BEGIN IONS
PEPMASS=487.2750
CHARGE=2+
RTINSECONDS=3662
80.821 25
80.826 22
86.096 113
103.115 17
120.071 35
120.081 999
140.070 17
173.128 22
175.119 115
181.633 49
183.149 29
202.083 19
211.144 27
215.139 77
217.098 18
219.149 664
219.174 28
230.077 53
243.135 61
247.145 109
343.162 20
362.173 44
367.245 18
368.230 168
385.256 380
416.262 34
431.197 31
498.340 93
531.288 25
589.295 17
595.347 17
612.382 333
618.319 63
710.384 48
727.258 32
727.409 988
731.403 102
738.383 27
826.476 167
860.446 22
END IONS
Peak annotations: [(175.119, "y1 +R"), (385.256, "y3 +PI"), (498.340, "y4 +I"), (612.382, "y5 +N"), (727.409, "y6 +D"), (826.476, "y7 +V"), (247.145, "b2 +FV"), (362.173, "b3 +D"), (589.295, "b5 +NI"), (367.245, "y3-H2O"), (368.230, "y3-NH3"), (710.384, "y6-NH3"), (219.149, "a2"), (183.149, "int. IP-CO"), (202.083, "int. DN-CO"), (211.144, "int. IP"), (230.077, "int. DN"), (343.162, "int. DNI"), (86.096, "immonium L/I"), (120.081, "immonium F")]
Proposed sequence: FVDNIPIR
Reliability: almost certain
Runners-up: none
Molecular formula: C45H72N12O12
Theoretical neutral mass: 972.5393 Da
Precursor mass error: -3.9 ppm
Matched intensity: 86%
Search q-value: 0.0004
Residues whose order the peaks leave open: P6-I7

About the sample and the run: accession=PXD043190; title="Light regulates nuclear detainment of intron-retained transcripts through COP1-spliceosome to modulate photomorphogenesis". Taxonomy: Arabidopsis thaliana. Digestion enzyme: trypsin. Fragmentation by HCD; spectra measured on Orbitrap Fusion.